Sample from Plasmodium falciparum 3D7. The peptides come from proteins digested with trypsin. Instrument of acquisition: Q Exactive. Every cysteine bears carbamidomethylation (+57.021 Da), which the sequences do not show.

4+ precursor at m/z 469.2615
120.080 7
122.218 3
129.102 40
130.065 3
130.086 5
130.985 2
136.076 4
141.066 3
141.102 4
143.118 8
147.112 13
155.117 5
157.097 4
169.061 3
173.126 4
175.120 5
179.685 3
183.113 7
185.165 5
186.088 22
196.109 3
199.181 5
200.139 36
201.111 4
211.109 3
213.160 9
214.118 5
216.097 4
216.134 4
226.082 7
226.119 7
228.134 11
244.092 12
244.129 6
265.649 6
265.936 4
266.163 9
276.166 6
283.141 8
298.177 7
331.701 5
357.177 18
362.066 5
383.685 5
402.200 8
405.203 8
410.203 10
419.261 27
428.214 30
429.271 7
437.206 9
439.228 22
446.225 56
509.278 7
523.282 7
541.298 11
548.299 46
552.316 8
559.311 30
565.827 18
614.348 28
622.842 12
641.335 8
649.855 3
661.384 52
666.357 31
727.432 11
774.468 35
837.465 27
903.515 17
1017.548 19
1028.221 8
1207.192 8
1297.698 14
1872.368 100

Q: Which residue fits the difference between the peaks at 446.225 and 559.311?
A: Spacing 113.086 -> leucine or isoleucine (L/I), residue mass 113.084.

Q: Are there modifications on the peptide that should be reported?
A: Yes. What should be reported: deamidation on N1.

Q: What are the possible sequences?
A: N(deam)KTTIANINELIEGSKK
Posterior probability: 0.98

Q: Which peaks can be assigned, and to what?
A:
  446.225 b4
  661.384 y6
  548.299 y5
  129.102 y1-H2O
  200.139 internal NI-CO
  774.468 y7
  559.311 b5
  428.214 b4-H2O
  419.261 y4
  186.088 internal AN
  1017.548 y9
  565.827 y10++
  357.177 internal INE
  903.515 y8
  1297.698 y12-H2O
  147.112 y1
  622.842 y11++
  244.092 internal NE
  541.298 b5-H2O
  228.134 internal NI
  402.200 internal EGSK
  226.119 b2-H2O
  226.082 internal NE-H2O
  509.278 y9++
  244.129 b2
  265.649 y5-H2O++
  130.086 y1-NH3
  216.097 internal NE-CO
  216.134 a2
  649.855 y12-NH3++

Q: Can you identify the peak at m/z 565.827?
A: The signal at m/z 565.827 corresponds to y10++, namely the last 10 residues (INELIEGSKK), charge 2+.

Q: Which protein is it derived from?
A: Merozoite surface protein 1 (MSP1, Q8I0U8), residues 260 to 276.

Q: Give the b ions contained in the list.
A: b2, b4 and b5.

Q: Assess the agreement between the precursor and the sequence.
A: The m/z calculates to 469.2612, so the error is +0.7 ppm.